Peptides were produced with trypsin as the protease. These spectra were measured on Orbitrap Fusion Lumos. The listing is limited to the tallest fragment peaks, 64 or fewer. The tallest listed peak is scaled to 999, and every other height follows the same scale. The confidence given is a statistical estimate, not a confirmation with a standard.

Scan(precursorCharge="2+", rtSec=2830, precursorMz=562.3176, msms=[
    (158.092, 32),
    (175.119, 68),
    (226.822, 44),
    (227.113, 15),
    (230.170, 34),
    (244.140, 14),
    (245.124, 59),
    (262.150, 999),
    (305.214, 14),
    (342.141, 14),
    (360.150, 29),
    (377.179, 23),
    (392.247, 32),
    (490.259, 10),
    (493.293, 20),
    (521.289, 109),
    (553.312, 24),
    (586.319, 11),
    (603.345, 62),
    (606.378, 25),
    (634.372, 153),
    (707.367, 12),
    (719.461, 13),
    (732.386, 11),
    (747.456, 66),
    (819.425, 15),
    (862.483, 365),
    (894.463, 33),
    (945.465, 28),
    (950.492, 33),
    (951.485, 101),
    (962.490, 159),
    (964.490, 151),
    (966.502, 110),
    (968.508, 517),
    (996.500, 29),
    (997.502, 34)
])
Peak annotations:
  175.12 y1
  262.15 y2
  377.18 y3
  490.26 y4
  603.35 y5
  732.39 y6
  392.25 b1
  521.29 b2
  634.37 b3
  747.46 b4
  862.48 b5
  158.09 y1-NH3
  244.14 y2-H2O
  245.12 y2-NH3
  360.15 y3-NH3
  586.32 y5-NH3
  493.29 a2
  606.38 a3
  719.46 a4
  553.31 p-H2O 2+
  305.21 cleaved tag
Interpretation: (+304.21)-SELLDSR, probability 0.99
PTMs: a TMTpro tag on the N-terminus; Calculated mass: 1122.6205 Da; Backbone bonds with an ion: 6 of 6; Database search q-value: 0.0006; Precursor neutral mass: 1122.621 Da; Stretches of unproven order: none